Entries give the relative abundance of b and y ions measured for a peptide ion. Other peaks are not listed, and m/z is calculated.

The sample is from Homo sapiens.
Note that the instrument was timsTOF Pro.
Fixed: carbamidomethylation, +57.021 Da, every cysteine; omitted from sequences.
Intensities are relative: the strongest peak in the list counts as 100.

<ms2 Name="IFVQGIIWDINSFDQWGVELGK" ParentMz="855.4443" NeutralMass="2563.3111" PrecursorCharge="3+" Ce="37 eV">
<x>261.160 317.218 446.261 545.308 545.329 602.351 658.392 690.333 746.875 771.476 788.430 916.489 957.556 1031.516 1072.583 1226.121 1379.659</x>
<h>78 16 100 14 35 59 30 64 72 43 48 17 35 72 39 16 39</h>
<label>"b2" "y3" "y4" "b5" "y5" "y6" "b6" "y12^2+" "y13^2+" "b7" "y7" "y8" "b8" "y9" "b9" "y21^2+" "y12"</label>
</ms2>

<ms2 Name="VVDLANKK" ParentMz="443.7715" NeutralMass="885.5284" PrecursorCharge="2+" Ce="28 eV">
<x>275.208 314.171 389.251 427.255 460.288 573.372 688.399 740.430 787.467</x>
<h>58 14 99 15 78 25 100 24 53</h>
<label>"y2" "b3" "y3" "b4" "y4" "y5" "y6" "b7" "y7"</label>
</ms2>

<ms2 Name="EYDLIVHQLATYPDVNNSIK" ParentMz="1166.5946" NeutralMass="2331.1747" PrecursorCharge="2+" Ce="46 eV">
<x>260.197 347.229 408.140 461.272 521.224 575.315 634.308 674.383 789.410 870.436 886.463 998.494 1049.526 1150.574 1182.615 1221.611 1334.695</x>
<h>59 26 13 59 14 39 95 28 72 13 100 23 28 29 25 13 63</h>
<label>"y2" "y3" "b3" "y4" "b4" "y5" "b5" "y6" "y7" "b7" "y8" "b8" "y9" "y10" "b10" "y11" "y12"</label>
</ms2>

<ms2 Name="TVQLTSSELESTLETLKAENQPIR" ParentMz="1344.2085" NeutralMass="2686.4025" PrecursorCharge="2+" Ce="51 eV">
<x>385.256 627.357 630.346 756.400 846.420 955.532 1088.547 1169.664</x>
<h>95 50 26 52 100 95 24 81</h>
<label>"y3" "y5" "b6" "y6" "b8" "y8" "b10" "y10"</label>
</ms2>

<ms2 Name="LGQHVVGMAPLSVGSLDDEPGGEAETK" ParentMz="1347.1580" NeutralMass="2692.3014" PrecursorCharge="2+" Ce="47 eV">
<x>448.240 535.299 634.367 788.378 822.429 893.466 917.421 1032.448 1346.725 1347.591</x>
<h>100 16 19 31 66 79 17 50 53 17</h>
<label>"y4" "b5" "b6" "y8" "b8" "b9" "y9" "y10" "b14" "y13"</label>
</ms2>